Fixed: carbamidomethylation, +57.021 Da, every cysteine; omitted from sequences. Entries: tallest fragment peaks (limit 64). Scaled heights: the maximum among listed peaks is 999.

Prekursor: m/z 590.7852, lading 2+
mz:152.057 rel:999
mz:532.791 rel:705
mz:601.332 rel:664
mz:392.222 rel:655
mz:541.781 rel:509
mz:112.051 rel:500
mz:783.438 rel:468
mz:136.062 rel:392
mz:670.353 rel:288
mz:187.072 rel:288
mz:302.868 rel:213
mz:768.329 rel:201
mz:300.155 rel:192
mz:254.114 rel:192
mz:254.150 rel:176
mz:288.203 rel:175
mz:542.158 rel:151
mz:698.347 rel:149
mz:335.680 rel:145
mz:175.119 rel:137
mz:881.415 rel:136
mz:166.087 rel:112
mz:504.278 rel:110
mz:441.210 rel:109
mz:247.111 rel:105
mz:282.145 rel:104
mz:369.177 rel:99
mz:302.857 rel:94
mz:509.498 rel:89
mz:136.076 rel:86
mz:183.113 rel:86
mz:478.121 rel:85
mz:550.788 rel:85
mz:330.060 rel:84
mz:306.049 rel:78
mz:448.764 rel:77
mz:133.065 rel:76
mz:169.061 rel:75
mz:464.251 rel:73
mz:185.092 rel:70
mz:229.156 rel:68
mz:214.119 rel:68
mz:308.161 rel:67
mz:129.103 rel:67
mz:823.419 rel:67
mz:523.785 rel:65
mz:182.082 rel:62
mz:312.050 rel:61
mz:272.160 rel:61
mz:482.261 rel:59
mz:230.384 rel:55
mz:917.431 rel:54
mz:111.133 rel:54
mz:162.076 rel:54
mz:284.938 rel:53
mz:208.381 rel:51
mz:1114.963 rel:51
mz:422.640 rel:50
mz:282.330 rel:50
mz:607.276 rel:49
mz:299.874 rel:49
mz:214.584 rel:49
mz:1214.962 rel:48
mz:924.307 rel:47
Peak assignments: 175.119 is y1+ | 288.203 is y2+ | 504.278 is y4+ | 601.332 is y5+ | 768.329 is y6+ | 881.415 is y7+ | 441.210 is y7++ | 187.072 is b2+ | 300.155 is b3+ | 670.353 is y6-H3PO4+ | 335.680 is y6-H3PO4++ | 783.438 is y7-H3PO4+ | 392.222 is y7-H3PO4++ | 448.764 is y8-H3PO4++ | 169.061 is b2-H2O+ | 282.145 is b3-H2O+ | 482.261 is b5-H3PO4+ | 272.160 is a3+
Assignment: EGILS(+79.97)PSELR
Estimated confidence: 99%
Modifications: phosphorylation on S5
Calculated monoisotopic mass: 1179.5537 Da
Mass error: +1.8 ppm
Intensity explained: 38%
Bonds covered: 7 of 9
Taxon: Homo sapiens
Measured neutral mass: 1179.556 Da
Stretches of unproven order: E1-G2, S7-E8

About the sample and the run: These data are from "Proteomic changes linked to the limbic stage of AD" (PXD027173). The sample originates from Homo sapiens. Conditions of this sample: material: brain tissue, entorhinal cortex; clinical group: Alzheimer's disease (Braak stage III-IV); extract: Fe(III)-IMAC phosphopeptide enrichment. Proteolysis was carried out with trypsin. Fragmentation was carried out by HCD, with Q Exactive HF as the instrument.